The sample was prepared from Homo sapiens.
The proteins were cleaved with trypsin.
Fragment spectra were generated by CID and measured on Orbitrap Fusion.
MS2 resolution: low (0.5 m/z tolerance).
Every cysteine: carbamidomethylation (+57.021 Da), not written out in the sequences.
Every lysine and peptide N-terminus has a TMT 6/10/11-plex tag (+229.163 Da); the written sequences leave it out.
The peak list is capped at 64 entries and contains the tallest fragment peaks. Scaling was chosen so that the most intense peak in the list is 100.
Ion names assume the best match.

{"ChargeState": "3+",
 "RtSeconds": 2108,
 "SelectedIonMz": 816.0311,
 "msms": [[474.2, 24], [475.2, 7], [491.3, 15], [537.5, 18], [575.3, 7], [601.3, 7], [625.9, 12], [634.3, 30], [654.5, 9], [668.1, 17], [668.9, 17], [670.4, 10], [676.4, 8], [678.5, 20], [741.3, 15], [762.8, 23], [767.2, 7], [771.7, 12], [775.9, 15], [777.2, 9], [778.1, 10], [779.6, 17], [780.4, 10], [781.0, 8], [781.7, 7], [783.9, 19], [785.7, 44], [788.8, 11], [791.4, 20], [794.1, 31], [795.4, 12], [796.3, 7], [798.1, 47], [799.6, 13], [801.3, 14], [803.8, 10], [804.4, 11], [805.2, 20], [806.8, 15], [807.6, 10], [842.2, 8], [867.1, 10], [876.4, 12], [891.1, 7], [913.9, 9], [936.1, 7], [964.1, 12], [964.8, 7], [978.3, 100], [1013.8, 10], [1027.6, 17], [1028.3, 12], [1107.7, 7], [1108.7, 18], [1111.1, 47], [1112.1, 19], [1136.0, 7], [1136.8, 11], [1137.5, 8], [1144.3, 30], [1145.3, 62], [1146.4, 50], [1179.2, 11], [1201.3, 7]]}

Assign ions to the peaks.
{"491.3": "y4", "867.1": "y7", "1111.1": "y9", "634.3": "y10++", "785.7": "y13++", "575.3": "b3", "676.4": "b4", "805.2": "b5", "876.4": "b6", "668.1": "b10++", "913.9": "b14++", "978.3": "b15++", "1112.1": "y9 13C"}

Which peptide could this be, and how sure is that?
GCQTEASSERPFSCEVCGR [99%]